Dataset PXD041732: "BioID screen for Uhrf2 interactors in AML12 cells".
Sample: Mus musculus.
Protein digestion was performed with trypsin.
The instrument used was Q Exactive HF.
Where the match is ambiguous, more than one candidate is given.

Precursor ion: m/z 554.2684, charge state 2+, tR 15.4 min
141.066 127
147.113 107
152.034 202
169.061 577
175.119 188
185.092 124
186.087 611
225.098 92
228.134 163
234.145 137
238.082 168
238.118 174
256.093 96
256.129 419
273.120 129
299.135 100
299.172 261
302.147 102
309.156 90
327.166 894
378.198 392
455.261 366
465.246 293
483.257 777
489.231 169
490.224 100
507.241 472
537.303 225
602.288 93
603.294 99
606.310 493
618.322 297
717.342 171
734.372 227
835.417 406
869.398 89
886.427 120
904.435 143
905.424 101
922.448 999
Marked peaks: 147.113 y1 +K | 234.145 y2 +S | 378.198 y4 +GS | 507.241 y5 +E | 606.310 y6 +V | 734.372 y7 +Q | 835.417 y8 +T | 922.448 y9 +S | 186.087 b2 +GQ | 273.120 b3 +S | 489.231 y5-H2O | 717.342 y7-NH3 | 904.435 y9-H2O | 905.424 y9-NH3 | 169.061 b2-NH3 | 256.093 b3-NH3 | 228.134 QV internal
Possible identities:
1. GQSTQVEGSSK | high, 99%
Calculated mass: 1106.5204 Da
Intensity explained: 50%
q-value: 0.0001
Protein match: Histone-lysine N-methyltransferase 2A (Kmt2a, P55200)
Residues: 2498-2508
Species: Mus musculus